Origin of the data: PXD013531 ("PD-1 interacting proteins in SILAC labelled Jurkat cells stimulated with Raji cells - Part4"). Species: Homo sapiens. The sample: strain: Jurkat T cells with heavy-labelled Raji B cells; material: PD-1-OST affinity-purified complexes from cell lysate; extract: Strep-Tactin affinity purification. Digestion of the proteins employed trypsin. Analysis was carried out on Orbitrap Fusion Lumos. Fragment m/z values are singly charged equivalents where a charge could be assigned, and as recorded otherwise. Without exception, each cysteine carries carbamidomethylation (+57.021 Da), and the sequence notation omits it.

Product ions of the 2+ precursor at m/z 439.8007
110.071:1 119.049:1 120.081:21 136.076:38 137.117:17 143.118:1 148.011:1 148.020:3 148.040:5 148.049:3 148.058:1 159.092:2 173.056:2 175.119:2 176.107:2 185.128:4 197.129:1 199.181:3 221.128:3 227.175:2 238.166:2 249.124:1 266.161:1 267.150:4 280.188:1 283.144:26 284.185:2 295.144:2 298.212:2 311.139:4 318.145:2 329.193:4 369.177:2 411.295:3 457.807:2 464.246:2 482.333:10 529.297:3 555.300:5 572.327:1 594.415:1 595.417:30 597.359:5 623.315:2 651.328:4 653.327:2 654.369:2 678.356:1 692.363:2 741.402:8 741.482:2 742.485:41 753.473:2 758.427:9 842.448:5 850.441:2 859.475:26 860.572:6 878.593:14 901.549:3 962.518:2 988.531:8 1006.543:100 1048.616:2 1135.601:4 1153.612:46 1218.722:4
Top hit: K(+8)FLALLR(+10) - almost certain, 99%
Modified residues: a heavy SILAC label on K1 and a heavy SILAC label on R7
Matched intensity: 24%
From protein: Vesicle-fusing ATPase (NSF, P46459)
Residues: 728-734
Species: Homo sapiens
Order taken from the database: none
Labelled peaks: Imm-F at 120.08 | y1 at 185.13 | b2 at 284.19 | y2 at 298.21 | y3 at 411.30 | y4 at 482.33 | y5 at 595.42 | y6 at 742.49 | parent at 878.59